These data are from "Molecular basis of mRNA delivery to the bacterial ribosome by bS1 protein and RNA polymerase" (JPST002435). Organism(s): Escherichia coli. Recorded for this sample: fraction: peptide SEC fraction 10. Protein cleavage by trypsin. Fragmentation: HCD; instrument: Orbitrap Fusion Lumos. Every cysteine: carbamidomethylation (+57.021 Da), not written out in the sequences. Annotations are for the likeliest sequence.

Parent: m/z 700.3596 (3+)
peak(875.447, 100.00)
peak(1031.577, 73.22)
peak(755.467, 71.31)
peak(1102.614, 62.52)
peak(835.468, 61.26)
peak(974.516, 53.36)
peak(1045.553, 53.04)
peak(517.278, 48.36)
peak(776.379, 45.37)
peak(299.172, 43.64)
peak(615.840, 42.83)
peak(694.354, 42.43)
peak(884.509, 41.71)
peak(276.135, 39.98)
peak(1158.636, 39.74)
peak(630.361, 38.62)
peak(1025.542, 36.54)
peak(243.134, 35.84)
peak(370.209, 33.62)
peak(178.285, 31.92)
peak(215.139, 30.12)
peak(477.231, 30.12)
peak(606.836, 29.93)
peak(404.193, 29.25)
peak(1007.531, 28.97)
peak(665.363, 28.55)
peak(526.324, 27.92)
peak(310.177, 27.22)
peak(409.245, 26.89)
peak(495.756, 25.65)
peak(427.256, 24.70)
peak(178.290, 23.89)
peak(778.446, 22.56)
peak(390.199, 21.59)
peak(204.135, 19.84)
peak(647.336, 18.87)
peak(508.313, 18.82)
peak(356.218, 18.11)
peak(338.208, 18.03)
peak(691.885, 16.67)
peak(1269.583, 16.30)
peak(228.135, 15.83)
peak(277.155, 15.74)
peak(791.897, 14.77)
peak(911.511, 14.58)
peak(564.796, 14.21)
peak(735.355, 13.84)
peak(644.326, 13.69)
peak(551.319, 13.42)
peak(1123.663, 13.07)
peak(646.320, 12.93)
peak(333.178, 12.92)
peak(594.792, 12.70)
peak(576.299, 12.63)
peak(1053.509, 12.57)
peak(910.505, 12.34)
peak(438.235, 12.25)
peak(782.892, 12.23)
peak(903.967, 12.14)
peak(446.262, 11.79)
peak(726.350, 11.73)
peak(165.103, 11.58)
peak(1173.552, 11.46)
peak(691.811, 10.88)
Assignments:
- 835.468: y7
- 517.278: b4
- 694.354: precursor-H2O³⁺
- 276.135: b2
- 630.361: b5
- 1025.542: y8
- 370.209: internal-QQL
- 404.193: b3
- 665.363: y5
- 310.177: y2
- 778.446: y6
- 791.897: y14²⁺
- 735.355: y13²⁺
- 551.319: y4
- 438.235: y3
- 782.892: y14-H2O²⁺
- 726.350: y13-H2O²⁺
Peptide: FQQLLGDGSQW[Trp->Kynurenin]GLNLQYK (90%)
Modifications: oxidation to kynurenine on W11
Mass error: +4.1 ppm
Intensity explained: 27%
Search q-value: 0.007
From protein: Glucose-1-phosphate thymidylyltransferase 1 (rfbA, P37744)
Taxon: Escherichia coli
Measured neutral mass: 2098.057 Da
Order taken from the database: F1-Q2, G6-Q10, Y17-K18